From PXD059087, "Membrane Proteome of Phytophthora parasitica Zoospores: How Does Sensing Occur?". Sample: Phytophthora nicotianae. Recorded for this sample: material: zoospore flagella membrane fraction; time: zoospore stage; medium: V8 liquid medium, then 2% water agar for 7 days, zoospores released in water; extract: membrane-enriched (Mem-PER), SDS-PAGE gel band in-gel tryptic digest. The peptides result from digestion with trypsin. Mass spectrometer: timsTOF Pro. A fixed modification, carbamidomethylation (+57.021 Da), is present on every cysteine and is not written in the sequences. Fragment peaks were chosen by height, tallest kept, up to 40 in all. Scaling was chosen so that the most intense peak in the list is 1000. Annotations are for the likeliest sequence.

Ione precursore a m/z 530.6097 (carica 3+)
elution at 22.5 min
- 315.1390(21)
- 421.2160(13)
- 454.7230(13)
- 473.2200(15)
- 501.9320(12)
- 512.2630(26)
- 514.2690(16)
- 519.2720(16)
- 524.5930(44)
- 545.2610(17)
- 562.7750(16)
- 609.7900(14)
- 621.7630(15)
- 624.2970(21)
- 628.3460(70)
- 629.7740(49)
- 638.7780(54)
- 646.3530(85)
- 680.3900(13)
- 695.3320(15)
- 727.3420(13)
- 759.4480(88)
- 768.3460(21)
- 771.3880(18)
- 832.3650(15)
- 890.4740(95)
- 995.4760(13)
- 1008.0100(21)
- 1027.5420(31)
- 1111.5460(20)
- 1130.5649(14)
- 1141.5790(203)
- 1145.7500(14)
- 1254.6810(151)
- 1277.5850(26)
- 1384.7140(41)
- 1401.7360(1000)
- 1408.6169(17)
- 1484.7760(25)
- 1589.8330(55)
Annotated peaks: 646.3530 y6, 759.4480 y7 +L, 890.4740 y8 +M, 1027.5420 y9 +H, 514.2690 y9++, 1141.5790 y10 +N, 1254.6810 y11 +I, 1401.7360 y12 +F, 628.3460 y6-H2O, 562.7750 y10-NH3++, 1384.7140 y12-NH3, 1484.7760 y13-H2O, 545.2610 b5-H2O, 1111.5460 b10-H2O, 512.2630 int(FINH)
Sequences that fit:
1. STFINHMLGQSVQK [99%]
Mods: none | Theoretical neutral mass: 1588.8032 Da | Error: +2.6 ppm | Bonds covered: 7 of 13 | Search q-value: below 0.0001 | Neutral mass: 1588.807 Da | Residues whose order the peaks leave open: S1-T2, G9-K14